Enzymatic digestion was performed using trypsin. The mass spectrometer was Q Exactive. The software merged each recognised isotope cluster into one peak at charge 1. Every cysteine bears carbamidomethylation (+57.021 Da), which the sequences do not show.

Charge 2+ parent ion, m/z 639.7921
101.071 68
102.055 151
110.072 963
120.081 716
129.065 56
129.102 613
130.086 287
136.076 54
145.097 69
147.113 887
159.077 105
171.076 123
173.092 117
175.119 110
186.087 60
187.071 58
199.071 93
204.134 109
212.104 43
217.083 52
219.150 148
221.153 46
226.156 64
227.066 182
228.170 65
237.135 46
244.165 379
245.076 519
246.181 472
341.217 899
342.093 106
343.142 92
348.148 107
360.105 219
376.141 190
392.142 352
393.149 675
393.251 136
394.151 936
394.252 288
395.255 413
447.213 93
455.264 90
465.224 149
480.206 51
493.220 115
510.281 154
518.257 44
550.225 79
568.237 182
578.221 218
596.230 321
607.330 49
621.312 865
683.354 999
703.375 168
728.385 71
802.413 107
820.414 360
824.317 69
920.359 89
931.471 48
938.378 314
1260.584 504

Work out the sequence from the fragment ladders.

The precursor's neutral mass is 1277.570 Da, given m/z 639.7921 and charge 2+.

y ions read from the C-terminal end; the starting point is water plus a proton (19.018):
y1 147.113: +128.095 = K
y2 244.165: +97.052 = P
y3 341.217: +97.052 = P
y4 455.264: +114.047 = N
y6 683.354: +228.090 = maybe M + P, or N + N; order not shown
y7 820.414: +137.060 = H
Gap from the last y ion to MH+: 458.16 = a gap that this step does not resolve

b fragments, read from the N-terminus, starting with one proton (1.007):
b2 245.076: +244.069 = maybe D + E, or M(+15.99) + P; order not shown
b3 360.105: +115.029 = D
b5 596.230: +236.125 = maybe H + V; order not shown
b7 824.317: +228.087 = maybe M + P, or N + N; order not shown

Between the cleavages of b 360.105 and y 820.414, by the precursor mass: 99.07 = V

That gives [gap 244.069]DVH[gap 228.087]NPPK; these steps do not settle the rest.

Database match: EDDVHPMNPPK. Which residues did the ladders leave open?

Gap 244.069 -> ED (244.070)
Gap 228.087 -> PM (228.093)
Total: 1277.571 Da calculated, 1277.570 Da from the precursor.

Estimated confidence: confident
Fragment annotation: y6 = 683.354; imm. H = 110.072; y3 = 341.217; y1 = 147.113; y1-H2O = 129.102; b2 = 245.076; y2 = 244.165; y7 = 820.414; b5 = 596.230; y1-NH3 = 130.086; b3 = 360.105; b5-H2O = 578.221; b2-H2O = 227.066; a5 = 568.237; a1 = 102.055; int(VHPM) = 465.224; b3-H2O = 342.093; int(PMN) = 343.142; y4 = 455.264; b8-H2O = 920.359; b7 = 824.317; y2-H2O = 226.156; a2 = 217.083; int(HPMN) = 480.206; int(VH) = 237.135; int(NP) = 212.104